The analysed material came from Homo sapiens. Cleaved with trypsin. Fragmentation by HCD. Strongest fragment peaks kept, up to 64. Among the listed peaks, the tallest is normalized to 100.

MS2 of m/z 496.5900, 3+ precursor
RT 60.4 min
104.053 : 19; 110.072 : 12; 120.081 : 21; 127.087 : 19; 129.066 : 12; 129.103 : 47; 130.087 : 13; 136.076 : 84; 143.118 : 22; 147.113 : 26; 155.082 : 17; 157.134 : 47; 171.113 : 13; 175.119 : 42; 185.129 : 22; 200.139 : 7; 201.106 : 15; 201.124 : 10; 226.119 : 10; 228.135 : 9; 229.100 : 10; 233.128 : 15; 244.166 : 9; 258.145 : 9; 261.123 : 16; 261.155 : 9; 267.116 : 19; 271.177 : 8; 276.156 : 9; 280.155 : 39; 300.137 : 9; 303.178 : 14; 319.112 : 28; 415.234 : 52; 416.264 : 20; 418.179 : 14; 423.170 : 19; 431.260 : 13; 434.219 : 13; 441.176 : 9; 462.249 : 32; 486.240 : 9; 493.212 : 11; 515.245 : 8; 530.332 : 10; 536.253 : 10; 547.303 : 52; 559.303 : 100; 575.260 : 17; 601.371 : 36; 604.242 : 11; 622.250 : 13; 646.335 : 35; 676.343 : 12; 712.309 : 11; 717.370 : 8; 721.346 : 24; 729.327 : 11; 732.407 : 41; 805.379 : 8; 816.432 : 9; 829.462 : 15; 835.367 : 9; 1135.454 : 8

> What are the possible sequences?
#1 [Carbamyl]-VKC[Carbamidomethyl]SGPGLSPGMVR - 90%

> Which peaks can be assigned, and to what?
175.119 (y1) | 462.249 (y4) | 559.303 (y5) | 280.155 (y5++) | 646.335 (y6) | 816.432 (y8) | 271.177 (b2) | 575.260 (b5) | 127.087 (b2-H2O++) | 712.309 (b7-NH3) | 258.145 (internal-GLS) | 104.053 (M immonium)

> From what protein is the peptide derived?
Filamin-A (FLNA, P21333), residues 1451 to 1464.

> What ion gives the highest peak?
m/z 559.303, ion y5, the last 5 residues (PGMVR), charge 1+.

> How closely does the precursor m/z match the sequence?
With a calculated m/z of 496.5868, the error comes to +6.5 ppm.

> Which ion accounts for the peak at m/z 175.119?
The peak at m/z 175.119 is the ion y1, which here means the last residue (R), charge 1+.